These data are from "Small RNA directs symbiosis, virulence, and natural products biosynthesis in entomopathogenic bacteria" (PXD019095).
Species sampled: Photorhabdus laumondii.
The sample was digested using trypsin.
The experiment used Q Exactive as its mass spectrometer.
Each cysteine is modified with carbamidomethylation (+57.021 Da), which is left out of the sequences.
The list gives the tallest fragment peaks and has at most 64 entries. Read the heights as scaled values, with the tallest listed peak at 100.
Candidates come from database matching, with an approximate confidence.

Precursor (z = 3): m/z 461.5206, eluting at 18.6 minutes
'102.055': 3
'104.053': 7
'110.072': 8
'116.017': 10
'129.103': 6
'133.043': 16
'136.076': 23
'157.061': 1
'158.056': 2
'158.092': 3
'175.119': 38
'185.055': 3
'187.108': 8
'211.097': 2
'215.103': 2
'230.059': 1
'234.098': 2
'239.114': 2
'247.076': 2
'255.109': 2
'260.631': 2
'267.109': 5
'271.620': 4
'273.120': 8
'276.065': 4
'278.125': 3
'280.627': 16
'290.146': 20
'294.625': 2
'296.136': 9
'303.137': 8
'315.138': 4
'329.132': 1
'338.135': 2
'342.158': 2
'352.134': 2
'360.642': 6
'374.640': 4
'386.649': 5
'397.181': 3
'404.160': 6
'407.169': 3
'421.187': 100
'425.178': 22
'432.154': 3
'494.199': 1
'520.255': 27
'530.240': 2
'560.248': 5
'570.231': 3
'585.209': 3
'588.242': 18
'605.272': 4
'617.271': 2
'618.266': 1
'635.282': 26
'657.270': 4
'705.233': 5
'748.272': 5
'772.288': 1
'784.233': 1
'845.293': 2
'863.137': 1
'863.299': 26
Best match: GTHEYCDVMDR
Assignment confidence: confident, 99%
Chemical formula: C55H83N17O21S2; Monoisotopic mass: 1381.5391 Da; Matched intensity: 81%; Cleavages seen: 8 of 10; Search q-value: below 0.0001; Protein: 2-amino-3-ketobutyrate coenzyme A ligase (kbl, A0A6L9JRC1); Protein positions: 224-234; Observed mass: 1381.540 Da
Labelled peaks: immonium E (102.055); immonium M (104.053); immonium H (110.072); immonium C(cam) (133.043); immonium Y (136.076); y1-NH3 (158.092); y1 (175.119); internal DV-CO (187.108); y3++ (211.097); internal DV (215.103); internal TH (239.114); internal MD (247.076); y4++ (260.631); internal HE (267.109); y2-NH3 (273.120); internal CD (276.065); b3-H2O (278.125); y2 (290.146); b5++ (294.625); b3 (296.136); b6++ (374.640); a4 (397.181); y3-NH3 (404.160); b4-H2O (407.169); y3 (421.187); b4 (425.178); b7++ (432.154); y4 (520.255); a5 (560.248); b5-H2O (570.231); b5 (588.242); y5-H2O (617.271); y5-H2O isotope (618.266); y5 (635.282); b6 (748.272); b7-H2O (845.293); b7 (863.299)